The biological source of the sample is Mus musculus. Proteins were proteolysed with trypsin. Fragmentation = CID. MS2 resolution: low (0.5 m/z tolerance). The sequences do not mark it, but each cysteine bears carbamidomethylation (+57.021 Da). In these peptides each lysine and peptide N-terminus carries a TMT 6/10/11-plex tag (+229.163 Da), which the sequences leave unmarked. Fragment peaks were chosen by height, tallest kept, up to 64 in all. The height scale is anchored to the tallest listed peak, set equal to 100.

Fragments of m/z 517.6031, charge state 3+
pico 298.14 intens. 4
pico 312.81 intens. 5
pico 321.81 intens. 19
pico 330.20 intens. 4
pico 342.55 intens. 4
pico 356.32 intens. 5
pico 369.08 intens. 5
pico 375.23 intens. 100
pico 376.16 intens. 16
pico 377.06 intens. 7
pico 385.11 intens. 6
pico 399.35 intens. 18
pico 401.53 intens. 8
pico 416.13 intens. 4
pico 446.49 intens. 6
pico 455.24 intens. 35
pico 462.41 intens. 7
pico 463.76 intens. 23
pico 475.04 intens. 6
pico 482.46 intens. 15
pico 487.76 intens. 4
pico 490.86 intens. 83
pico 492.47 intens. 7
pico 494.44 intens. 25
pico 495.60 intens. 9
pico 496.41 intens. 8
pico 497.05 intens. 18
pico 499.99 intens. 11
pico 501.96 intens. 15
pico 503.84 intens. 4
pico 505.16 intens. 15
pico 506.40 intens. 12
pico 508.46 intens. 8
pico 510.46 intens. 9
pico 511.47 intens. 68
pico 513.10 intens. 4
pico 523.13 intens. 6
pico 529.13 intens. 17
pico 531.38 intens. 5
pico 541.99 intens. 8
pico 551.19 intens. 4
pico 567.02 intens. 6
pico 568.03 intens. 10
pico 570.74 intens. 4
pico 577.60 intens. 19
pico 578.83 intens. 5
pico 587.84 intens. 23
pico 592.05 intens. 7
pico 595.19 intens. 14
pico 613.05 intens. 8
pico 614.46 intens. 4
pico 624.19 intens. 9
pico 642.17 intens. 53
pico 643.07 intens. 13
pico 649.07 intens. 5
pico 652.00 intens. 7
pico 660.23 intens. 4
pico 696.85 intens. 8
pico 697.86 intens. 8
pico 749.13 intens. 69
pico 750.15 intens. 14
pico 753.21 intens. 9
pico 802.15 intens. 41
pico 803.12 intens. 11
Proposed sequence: ADLLCPGPEHGR
Reliability: very high
Runners-up: none found
Monoisotopic mass: 1549.7874 Da; Intensity explained: 40%; Cleavages seen: 7 of 11; From protein: Semaphorin-4F (Sema4f, Q9Z123); Protein positions: 299-310; Organism: Mus musculus; Order not fixed by the main ion series: A1-D2, P6-G7, P8-E9, G11-R12
Interpreted peaks: [(375.23, "y7^2"), (749.13, "y7"), (642.17, "b4"), (802.15, "b5"), (455.24, "y8^2"), (529.13, "b3"), (595.19, "y5"), (750.15, "y7 isotope"), (643.07, "b4 isotope"), (803.12, "b5 isotope"), (568.03, "y10^2"), (624.19, "b4-18"), (369.08, "y3"), (416.13, "b2"), (660.23, "b10^2")]